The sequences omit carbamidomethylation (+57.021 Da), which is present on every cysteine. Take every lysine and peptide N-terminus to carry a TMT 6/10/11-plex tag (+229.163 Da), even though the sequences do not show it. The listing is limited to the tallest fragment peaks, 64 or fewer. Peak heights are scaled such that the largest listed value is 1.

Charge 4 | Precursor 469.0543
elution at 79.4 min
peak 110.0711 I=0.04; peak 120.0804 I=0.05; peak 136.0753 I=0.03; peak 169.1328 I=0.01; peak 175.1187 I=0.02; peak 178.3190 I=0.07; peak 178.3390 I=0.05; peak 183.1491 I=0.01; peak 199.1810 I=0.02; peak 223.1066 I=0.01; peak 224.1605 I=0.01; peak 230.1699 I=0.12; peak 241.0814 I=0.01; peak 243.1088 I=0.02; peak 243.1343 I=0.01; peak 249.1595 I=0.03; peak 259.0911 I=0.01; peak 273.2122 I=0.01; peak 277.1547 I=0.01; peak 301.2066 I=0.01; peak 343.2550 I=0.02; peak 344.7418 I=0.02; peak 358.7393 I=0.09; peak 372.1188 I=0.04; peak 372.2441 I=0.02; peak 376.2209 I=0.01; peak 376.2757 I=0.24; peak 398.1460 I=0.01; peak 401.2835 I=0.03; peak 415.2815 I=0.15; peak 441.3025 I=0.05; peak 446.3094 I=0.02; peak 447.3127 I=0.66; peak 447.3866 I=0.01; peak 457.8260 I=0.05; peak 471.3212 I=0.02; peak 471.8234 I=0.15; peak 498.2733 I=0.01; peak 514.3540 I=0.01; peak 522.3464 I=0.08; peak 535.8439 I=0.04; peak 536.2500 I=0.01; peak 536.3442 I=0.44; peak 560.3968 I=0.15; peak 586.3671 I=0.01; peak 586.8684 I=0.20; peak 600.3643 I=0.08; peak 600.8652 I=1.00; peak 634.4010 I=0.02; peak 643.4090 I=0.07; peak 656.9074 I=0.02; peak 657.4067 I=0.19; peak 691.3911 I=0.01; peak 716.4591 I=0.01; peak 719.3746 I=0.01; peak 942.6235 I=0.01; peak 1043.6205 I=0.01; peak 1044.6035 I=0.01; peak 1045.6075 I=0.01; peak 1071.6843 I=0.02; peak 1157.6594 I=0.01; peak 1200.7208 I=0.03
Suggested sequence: KELIEELIAK
Match probability: 99%
Formula: C78[13C]12H156N15[15N]3O23
Precursor mass error: -1.2 ppm
Backbone bonds with an ion: 8 of 9
Protein: Nucleolar protein 14 (NOP14, P78316)
Residues: 190-199
Observed mass: 1872.188 Da
Peak identities: y1 +K at 376.2757, y2 +A at 447.3127, y2^2 at 224.1605, y3 +I at 560.3968, b2^2 +KE at 358.7393, b3^2 +L at 415.2815, b4^2 +I at 471.8234, b5 +E at 1071.6843, b5^2 at 536.3442, b6 +E at 1200.7208, b6^2 at 600.8652, b7^2 +L at 657.4067, int. EE-H2O at 241.0814, int. EL at 243.1343, int. EE at 259.0911, whole tag at 230.1699

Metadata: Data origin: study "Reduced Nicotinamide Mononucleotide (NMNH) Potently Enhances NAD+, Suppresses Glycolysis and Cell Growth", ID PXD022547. The biological source of the sample is Homo sapiens. Experimental condition: material: cultured cells. Protease for the digest: trypsin. Measured on Orbitrap Fusion Lumos (HCD).